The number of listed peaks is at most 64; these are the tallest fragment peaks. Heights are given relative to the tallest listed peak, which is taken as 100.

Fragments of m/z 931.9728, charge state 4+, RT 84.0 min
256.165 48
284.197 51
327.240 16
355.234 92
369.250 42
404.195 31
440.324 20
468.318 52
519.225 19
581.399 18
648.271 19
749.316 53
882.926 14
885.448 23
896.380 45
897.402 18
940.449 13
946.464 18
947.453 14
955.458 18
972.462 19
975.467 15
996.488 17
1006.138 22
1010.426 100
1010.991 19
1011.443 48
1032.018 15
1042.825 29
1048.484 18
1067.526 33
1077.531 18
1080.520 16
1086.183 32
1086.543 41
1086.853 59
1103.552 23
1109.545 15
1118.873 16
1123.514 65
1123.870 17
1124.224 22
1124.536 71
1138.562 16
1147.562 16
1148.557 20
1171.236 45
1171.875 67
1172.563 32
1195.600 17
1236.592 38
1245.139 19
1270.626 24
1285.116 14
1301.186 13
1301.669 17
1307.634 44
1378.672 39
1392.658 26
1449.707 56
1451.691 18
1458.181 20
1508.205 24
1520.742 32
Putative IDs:
1. VIAALLQTMEDQGN(deam)QRVQAHAAAALINFTEDC(cam)PK [speculative, 25%]
2. VIAALLQTMEDQ(deam)GNQRVQAHAAAALINFTEDC(cam)PK [speculative, 25%]
3. VIAALLQTMEDQGNQ(deam)RVQAHAAAALINFTEDC(cam)PK [speculative, 15%]
4. VIAALLQTMEDQGNQRVQAHAAAALINFTEDC(cam)PK via the M+1 peak [speculative, 15%]
Peak annotations (top candidate):
ion	m/z
internal IAA	256.165
b3	284.197
a4	327.240
b4	355.234
internal IAAL	369.250
y3	404.195
a5	440.324
b5	468.318
y4	519.225
b6	581.399
y5	648.271
y6	749.316
b16²⁺	885.448
y7	896.380
y26³⁺	972.462
y27³⁺	1006.138
y8	1010.426
y9	1123.514
y30³⁺	1124.224
b21²⁺	1138.562
y10	1236.592
b24²⁺	1245.139
y23²⁺	1270.626
b25²⁺	1301.669
y11	1307.634
y12	1378.672
y25²⁺	1392.658
y13	1449.707
y26²⁺	1458.181
y14	1520.742

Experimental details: Organism(s): Homo sapiens. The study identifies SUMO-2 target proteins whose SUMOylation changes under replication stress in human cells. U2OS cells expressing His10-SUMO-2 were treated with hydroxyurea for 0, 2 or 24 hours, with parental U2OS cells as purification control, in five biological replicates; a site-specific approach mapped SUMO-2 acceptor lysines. Proteolysis: trypsin. Precursor fragmentation: HCD.